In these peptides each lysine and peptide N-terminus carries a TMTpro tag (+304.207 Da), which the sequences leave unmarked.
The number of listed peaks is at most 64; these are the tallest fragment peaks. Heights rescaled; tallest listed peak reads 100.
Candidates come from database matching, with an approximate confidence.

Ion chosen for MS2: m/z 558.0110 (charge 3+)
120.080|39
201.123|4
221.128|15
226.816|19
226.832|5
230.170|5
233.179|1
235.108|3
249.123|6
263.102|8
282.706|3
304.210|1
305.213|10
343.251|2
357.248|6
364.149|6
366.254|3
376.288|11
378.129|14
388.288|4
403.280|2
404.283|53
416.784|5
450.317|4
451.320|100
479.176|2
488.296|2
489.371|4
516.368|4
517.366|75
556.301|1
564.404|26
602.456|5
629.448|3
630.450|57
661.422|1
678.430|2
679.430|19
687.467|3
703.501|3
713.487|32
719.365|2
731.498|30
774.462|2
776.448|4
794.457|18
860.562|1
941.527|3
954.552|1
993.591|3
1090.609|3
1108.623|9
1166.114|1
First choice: VILTFDDLK
Match confidence: 0.99
Other candidates: -
Modifications: only the fixed ones | Monoisotopic mass: 1671.0104 Da | Matched intensity: 87% | Protein: FliG protein (fliG, Q6MIY0) | Residues: 471-479 | Order not shown by the fragments: none
What each peak is:
120.080|39 <immonium F>
201.123|4 <none>
221.128|15 <int TF-CO>
226.816|19 <none>
226.832|5 <none>
230.170|5 <none>
233.179|1 <none>
235.108|3 <int FD-CO>
249.123|6 <int TF>
263.102|8 <int FD>
282.706|3 <y2++>
304.210|1 <none>
305.213|10 <intact tag>
343.251|2 <none>
357.248|6 <none>
364.149|6 <int TFD>
366.254|3 <none>
376.288|11 <a1>
378.129|14 <int FDD>
388.288|4 <none>
403.280|2 <none>
404.283|53 <b1>
416.784|5 <none>
450.317|4 <none>
451.320|100 <y1>
479.176|2 <int TFDD>
488.296|2 <none>
489.371|4 <a2>
516.368|4 <none>
517.366|75 <b2>
556.301|1 <none>
564.404|26 <y2>
602.456|5 <a3>
629.448|3 <none>
630.450|57 <b3>
661.422|1 <y3-H2O>
678.430|2 <none>
679.430|19 <y3>
687.467|3 <none>
703.501|3 <a4>
713.487|32 <b4-H2O>
719.365|2 <none>
731.498|30 <b4>
774.462|2 <none>
776.448|4 <y4-H2O>
794.457|18 <y4>
860.562|1 <b5-H2O>
941.527|3 <y5>
954.552|1 <none>
993.591|3 <b6>
1090.609|3 <b7-H2O>
1108.623|9 <b7>
1166.114|1 <none>

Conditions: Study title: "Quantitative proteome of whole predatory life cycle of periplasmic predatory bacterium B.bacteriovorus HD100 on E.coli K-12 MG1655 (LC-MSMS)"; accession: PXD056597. Biological source: Bdellovibrio bacteriovorus HD100. enzyme=trypsin. The mass spectrometer used for acquisition was Orbitrap Fusion Lumos.